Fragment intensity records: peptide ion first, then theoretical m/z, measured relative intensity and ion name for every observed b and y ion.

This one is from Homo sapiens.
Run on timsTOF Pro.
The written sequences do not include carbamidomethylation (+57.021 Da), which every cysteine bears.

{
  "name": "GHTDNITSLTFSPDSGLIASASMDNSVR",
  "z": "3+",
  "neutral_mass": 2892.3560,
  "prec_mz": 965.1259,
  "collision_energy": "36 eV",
  "MZ": [274.187, 470.230, 475.262, 525.205, 575.780, 590.289, 632.322, 638.289, 704.348, 721.330, 739.337, 787.360, 808.362, 810.388, 815.871, 826.369, 853.904, 872.413, 879.399, 927.439, 928.955, 939.453, 964.473, 966.431, 1007.989, 1034.504, 1037.468, 1040.501, 1043.508, 1087.024, 1150.552, 1152.544, 1187.569, 1619.769],
  "y": [10000, 3645, 2856, 2020, 4531, 4236, 4187, 4336, 6504, 1970, 5762, 1970, 3203, 3054, 4187, 3005, 3794, 5024, 5220, 1576, 4827, 6255, 3103, 2561, 1675, 4089, 2168, 1626, 5664, 2610, 2020, 3743, 2217, 2168],
  "annotation": ["y2", "b9 2+", "y4", "b5", "y11 2+", "y5", "y12 2+", "b6", "y14 2+", "y6", "b7", "b15 2+", "y7", "y16 2+", "b16 2+", "b8", "y17 2+", "b17 2+", "y8", "y18 2+", "b18 2+", "b9", "b19 2+", "y9", "b20 2+", "y20 2+", "y10", "b10", "b21 2+", "b22 2+", "y11", "b23 2+", "b11", "y16"]
}

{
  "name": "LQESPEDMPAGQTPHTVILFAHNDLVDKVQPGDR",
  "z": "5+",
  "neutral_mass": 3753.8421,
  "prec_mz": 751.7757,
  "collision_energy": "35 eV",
  "MZ": [242.150, 336.177, 347.167, 371.193, 444.220, 457.738, 458.225, 555.277, 563.814, 572.279, 621.328, 671.347, 678.349, 684.320, 746.879, 782.397, 799.347, 799.442, 855.932, 912.474, 914.469, 930.387, 969.016, 1013.537, 1018.550, 1069.074, 1126.621, 1137.603, 1186.130, 1236.653, 1355.691, 1384.605],
  "y": [3477, 1293, 2559, 7847, 10000, 3850, 2815, 1581, 2729, 3018, 4138, 4397, 2012, 1868, 2328, 2529, 4741, 1149, 3506, 1781, 4426, 1350, 1466, 2184, 1696, 1753, 3420, 2729, 2988, 1925, 259, 632],
  "annotation": ["b2", "y6 2+", "y3", "b3", "y4", "y8 2+", "b4", "b5", "y10 2+", "y5", "y11 2+", "y6", "y12 2+", "b6", "y13 2+", "y14 2+", "b7", "y7", "y15 2+", "y16 2+", "y8", "b8", "y17 2+", "y9", "y18 2+", "y19 2+", "y10", "y20 2+", "y21 2+", "y22 2+", "y12", "b13"]
}

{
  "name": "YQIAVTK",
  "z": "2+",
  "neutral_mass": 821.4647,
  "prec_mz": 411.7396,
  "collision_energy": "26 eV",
  "MZ": [248.160, 292.129, 347.229, 418.266, 476.250, 531.350, 659.409],
  "y": [7119, 4414, 5405, 6309, 8467, 10000, 9731],
  "annotation": ["y2", "b2", "y3", "y4", "b4", "y5", "y6"]
}

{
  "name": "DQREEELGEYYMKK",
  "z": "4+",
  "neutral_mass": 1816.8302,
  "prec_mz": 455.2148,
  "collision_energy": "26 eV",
  "MZ": [244.093, 275.208, 285.159, 329.643, 400.194, 406.248, 450.707, 459.723, 529.237, 569.312, 658.279, 732.375, 772.322, 787.322, 918.439],
  "y": [5332, 3516, 6045, 9121, 4065, 4065, 4451, 6099, 3682, 8628, 3242, 6704, 3352, 10000, 2307],
  "annotation": ["b2", "y2", "y4 2+", "b5 2+", "b3", "y3", "b7 2+", "y7 2+", "b4", "y4", "b5", "y5", "b12 2+", "b6", "y7"]
}

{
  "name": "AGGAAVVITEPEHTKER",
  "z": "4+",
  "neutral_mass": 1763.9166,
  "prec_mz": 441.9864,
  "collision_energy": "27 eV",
  "MZ": [328.162, 427.230, 513.254, 533.304, 563.778, 620.320, 670.363, 719.388, 799.406, 896.458],
  "y": [10000, 4746, 9067, 4492, 7627, 8730, 6016, 763, 7710, 5000],
  "annotation": ["b5", "b6", "y8 2+", "y4", "y9 2+", "y10 2+", "y5", "y12 2+", "y6", "y7"]
}

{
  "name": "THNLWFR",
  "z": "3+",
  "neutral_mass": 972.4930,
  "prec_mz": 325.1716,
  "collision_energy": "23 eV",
  "MZ": [239.114, 322.187, 353.157, 368.200, 508.267],
  "y": [3508, 9883, 5498, 5557, 10000],
  "annotation": ["b2", "y2", "b3", "y5 2+", "y3"]
}

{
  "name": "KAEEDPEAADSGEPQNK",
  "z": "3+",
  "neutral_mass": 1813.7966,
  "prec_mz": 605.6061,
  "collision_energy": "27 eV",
  "MZ": [261.156, 329.182, 335.656, 380.185, 400.177, 435.696, 437.699, 458.225, 471.214, 486.267, 508.736, 528.728, 572.244, 573.251, 573.257, 615.310, 665.276, 670.304, 672.331, 759.363, 799.347, 808.340, 870.384, 874.390, 941.421, 945.427, 1016.464, 1056.448, 1329.544],
  "y": [3267, 4094, 9136, 2637, 3425, 3110, 4922, 2166, 1929, 7363, 3818, 3032, 4172, 10000, 6377, 2795, 2166, 3896, 4526, 3386, 7246, 1654, 5317, 3228, 3938, 3740, 984, 1929, 945],
  "annotation": ["y2", "b3", "b6 2+", "y7 2+", "b7 2+", "b8 2+", "y8 2+", "b4", "b9 2+", "y4", "y10 2+", "b10 2+", "b11 2+", "b5", "y11 2+", "y5", "b13 2+", "b6", "y6", "y7", "b7", "y15 2+", "b8", "y8", "b9", "y9", "y10", "b10", "b13"]
}

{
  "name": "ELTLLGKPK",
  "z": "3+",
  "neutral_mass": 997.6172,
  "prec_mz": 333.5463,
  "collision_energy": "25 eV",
  "MZ": [244.166, 344.182, 429.282, 542.366, 655.450],
  "y": [5200, 10000, 6401, 4199, 6899],
  "annotation": ["y2", "b3", "y4", "y5", "y6"]
}

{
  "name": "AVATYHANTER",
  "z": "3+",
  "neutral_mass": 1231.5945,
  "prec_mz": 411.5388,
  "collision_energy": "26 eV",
  "MZ": [364.178, 405.209, 445.709, 519.252, 531.752, 590.289, 727.348, 890.411],
  "y": [10000, 3530, 7422, 1946, 3484, 6021, 6245, 2671],
  "annotation": ["y6 2+", "y3", "y7 2+", "y4", "y9 2+", "y5", "y6", "y7"]
}

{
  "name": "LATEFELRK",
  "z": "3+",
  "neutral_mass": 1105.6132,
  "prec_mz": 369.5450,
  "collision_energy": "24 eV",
  "MZ": [346.708, 415.219, 416.298, 497.272, 545.341, 692.409, 804.414, 821.452, 922.499],
  "y": [6328, 8877, 4795, 8164, 7041, 10000, 5508, 7754, 3877],
  "annotation": ["y5 2+", "b4", "y3", "y8 2+", "y4", "y5", "b7", "y6", "y7"]
}

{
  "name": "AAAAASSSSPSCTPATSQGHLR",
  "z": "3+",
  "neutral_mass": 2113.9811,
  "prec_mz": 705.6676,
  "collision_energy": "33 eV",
  "MZ": [356.193, 443.225, 483.759, 530.257, 534.283, 610.342, 617.289, 657.815, 697.374, 704.321, 706.341, 749.857, 793.373, 798.422, 880.405, 915.924, 951.442, 966.512, 1067.559, 1411.675],
  "y": [4915, 4482, 7329, 5605, 7329, 5776, 3965, 7671, 2932, 8535, 10000, 5430, 4138, 4312, 7070, 8623, 3362, 5947, 2413, 4568],
  "annotation": ["b5", "b6", "y9 2+", "b7", "y10 2+", "y5", "b8", "y12 2+", "y6", "b9", "y13 2+", "y14 2+", "y15 2+", "y7", "y17 2+", "y18 2+", "y19 2+", "y9", "y10", "y13"]
}

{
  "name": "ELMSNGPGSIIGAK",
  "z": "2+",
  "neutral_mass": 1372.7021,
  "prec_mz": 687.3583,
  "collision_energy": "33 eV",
  "MZ": [275.171, 388.255, 461.206, 501.340, 575.249, 588.372, 632.271, 742.446, 799.467, 1000.542, 1131.583],
  "y": [10000, 4495, 6421, 4587, 4863, 9727, 6514, 1926, 4036, 4863, 2935],
  "annotation": ["y3", "y4", "b4", "y5", "b5", "y6", "b6", "y8", "y9", "y11", "y12"]
}

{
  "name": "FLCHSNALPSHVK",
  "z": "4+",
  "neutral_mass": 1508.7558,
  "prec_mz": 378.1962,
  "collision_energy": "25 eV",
  "MZ": [284.166, 383.240, 470.272, 567.325, 645.281, 759.324, 830.361],
  "y": [7676, 1047, 7905, 9883, 5000, 10000, 5000],
  "annotation": ["y5 2+", "y3", "y4", "y5", "b5", "b6", "b7"]
}

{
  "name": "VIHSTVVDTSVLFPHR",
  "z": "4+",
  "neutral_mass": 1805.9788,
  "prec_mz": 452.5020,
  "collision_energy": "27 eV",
  "MZ": [335.195, 409.231, 428.245, 437.251, 520.275, 538.298, 556.299, 637.367, 669.383, 768.452, 855.484, 956.531],
  "y": [4285, 10000, 9009, 9888, 8022, 7144, 5166, 9668, 5713, 2197, 4175, 8242],
  "annotation": ["y5 2+", "y3", "y7 2+", "b4", "b10 2+", "b5", "y4", "b6", "y5", "y6", "y7", "y8"]
}